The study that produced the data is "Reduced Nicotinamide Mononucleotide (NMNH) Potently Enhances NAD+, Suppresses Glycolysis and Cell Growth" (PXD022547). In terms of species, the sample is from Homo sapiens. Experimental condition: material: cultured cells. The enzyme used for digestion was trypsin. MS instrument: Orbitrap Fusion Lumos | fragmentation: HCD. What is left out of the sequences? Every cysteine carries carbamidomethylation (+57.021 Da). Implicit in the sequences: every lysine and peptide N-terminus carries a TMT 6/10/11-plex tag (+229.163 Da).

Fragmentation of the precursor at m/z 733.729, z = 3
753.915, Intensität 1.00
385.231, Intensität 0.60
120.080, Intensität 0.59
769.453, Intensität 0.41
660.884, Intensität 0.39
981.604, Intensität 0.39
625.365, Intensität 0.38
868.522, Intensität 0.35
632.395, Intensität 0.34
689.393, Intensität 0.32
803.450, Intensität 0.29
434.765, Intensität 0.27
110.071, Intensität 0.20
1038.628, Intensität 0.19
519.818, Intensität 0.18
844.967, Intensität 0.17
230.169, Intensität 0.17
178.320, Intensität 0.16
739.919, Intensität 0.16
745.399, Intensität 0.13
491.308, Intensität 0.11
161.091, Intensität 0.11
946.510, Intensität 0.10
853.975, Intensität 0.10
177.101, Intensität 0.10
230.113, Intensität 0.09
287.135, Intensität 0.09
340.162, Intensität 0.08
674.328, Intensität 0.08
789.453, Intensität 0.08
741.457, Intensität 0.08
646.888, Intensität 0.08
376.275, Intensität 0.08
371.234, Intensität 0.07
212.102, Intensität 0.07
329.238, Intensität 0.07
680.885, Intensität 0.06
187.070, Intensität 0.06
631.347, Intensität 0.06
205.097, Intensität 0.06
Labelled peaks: 110.071 imm. H; 120.080 imm. F; 161.091 y2; 177.101 int(GF-CO); 187.070 int(GE); 205.097 int(GF); 212.102 int(PN); 230.113 int(TQ); 230.169 intact tag; 287.135 int(TQG); 329.238 b1; 340.162 int(GPNA); 385.231 b5++; 434.765 b6++; 491.308 b7++; 519.818 b8++; 625.365 b10++; 632.395 b4; 660.884 b11++; 680.885 b12-NH3++; 689.393 b12++; 741.457 a5; 745.399 b13-NH3++; 753.915 b13++; 769.453 b5; 803.450 b14++; 844.967 b15-H2O++; 853.975 b15++; 868.522 b6; 946.510 b17++; 981.604 b7; 1038.628 b8
Proposed sequence: VVGFHVLGPNAGEVTQGFAA
Certainty: 99%
Formula: C98[13C]4H156N25[15N]O28 | Calculated mass: 2198.1687 Da | Explained intensity: 91% | Bonds covered: 14 of 19 | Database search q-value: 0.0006 | Neutral mass: 2198.165 Da | Peptide ends: one end was not made by the enzyme | Order taken from the database: V2-F4, P9-N10, Q16-G17